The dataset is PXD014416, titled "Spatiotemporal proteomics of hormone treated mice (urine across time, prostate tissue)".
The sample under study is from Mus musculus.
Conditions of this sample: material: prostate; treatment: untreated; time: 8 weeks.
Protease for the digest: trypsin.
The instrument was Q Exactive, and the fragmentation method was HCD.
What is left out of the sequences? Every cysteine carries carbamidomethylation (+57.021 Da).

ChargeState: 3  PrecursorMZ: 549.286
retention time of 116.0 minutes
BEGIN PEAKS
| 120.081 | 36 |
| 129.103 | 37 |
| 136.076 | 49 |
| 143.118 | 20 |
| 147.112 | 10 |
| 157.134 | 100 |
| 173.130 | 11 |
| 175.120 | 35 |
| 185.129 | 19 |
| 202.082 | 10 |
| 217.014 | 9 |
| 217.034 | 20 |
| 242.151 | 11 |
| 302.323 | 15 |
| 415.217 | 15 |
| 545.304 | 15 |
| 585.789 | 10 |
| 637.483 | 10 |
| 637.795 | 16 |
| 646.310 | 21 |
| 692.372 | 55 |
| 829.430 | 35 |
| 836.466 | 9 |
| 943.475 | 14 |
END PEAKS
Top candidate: ALGISNFNHFQIER (confidence 99%)
Modified residues: none | Calculated monoisotopic mass: 1644.8372 Da | Matched intensity: 66% | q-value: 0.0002 | Protein match: Aldo-keto reductase family 1 member B7 (Akr1b7, P21300) | Protein's organism: Mus musculus | Order not fixed by the main ion series: A1-L2, S5-F7, Q11-E13
Ions assigned: 120.08 = immonium F, 157.13 = a2, 175.12 = y1, 185.13 = b2, 202.08 = internal-SN, 242.15 = b3, 415.22 = y6^2, 545.30 = y4, 637.80 = y10-17^2, 646.31 = y10^2, 692.37 = y5, 829.43 = y6, 943.48 = y7